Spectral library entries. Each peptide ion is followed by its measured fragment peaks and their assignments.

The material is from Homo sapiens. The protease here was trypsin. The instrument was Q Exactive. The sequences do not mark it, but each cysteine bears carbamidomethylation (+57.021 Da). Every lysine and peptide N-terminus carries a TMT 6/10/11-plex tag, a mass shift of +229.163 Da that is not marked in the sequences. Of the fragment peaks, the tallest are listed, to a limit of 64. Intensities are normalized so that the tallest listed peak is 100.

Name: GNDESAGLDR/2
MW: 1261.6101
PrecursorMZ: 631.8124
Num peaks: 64
110.071 6
112.087 15 R-NH3 immonium
115.086 9
116.070 20
134.044 7
147.113 8
157.108 5 y1-H2O
158.092 29 y1-NH3
175.118 100 y1
176.159 13
185.055 6
187.071 5
188.159 17
199.071 6
226.118 5
230.065 5
230.170 65 whole tag
232.140 32
269.123 6
271.176 6
273.119 8 y2-NH3
286.152 5
287.190 6 b1
288.202 34
304.161 14
317.201 8
331.216 7
343.253 5
359.212 9
376.274 5
416.269 6
461.208 9
472.295 6
516.260 27 b3
517.314 6
529.318 5
531.287 5 y5
545.312 19
546.307 7
563.329 7
574.301 10
607.851 10
616.312 5
617.311 8 a4
618.323 19 y6
645.301 9 b4
658.359 11
704.339 7 a5
714.324 6 b5-H2O
717.406 6
718.333 10
732.334 13 b5
745.352 9
747.360 16 y7
772.400 8
775.378 5 a6
788.429 5
803.369 8 b6
847.405 7
860.391 20 b7
1033.456 7
1087.474 11
1104.501 28
1105.498 33
Certainty: very strong